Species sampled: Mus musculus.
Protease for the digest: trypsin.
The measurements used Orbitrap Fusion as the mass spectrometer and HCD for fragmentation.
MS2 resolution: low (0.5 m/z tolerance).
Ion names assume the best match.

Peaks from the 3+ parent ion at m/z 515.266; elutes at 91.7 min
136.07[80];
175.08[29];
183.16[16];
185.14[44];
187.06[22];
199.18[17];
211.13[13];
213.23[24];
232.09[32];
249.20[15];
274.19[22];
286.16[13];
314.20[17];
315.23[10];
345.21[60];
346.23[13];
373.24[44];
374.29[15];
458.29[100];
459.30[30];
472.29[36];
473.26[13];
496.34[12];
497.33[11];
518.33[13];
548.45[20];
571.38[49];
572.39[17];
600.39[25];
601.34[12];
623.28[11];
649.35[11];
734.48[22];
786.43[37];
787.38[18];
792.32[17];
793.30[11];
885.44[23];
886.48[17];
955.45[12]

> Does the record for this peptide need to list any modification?
No.

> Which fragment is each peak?
y1 175.08, y2 232.09, y3 345.21, y4 458.29, y5 571.38, y5++ 286.16, y6 734.48, b10++ 600.39, b7-H2O 792.32, Imm-Y 136.07, y4 isotope 459.30, y5 isotope 572.39

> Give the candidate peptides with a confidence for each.
YDEVMATYILLGR
Match confidence: 99%

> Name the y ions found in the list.
y1, y2, y3, y4, y5 and y6.

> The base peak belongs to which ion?
m/z: 458.29 | Ion: y4 | Description: the last 4 residues (LLGR), charge 1+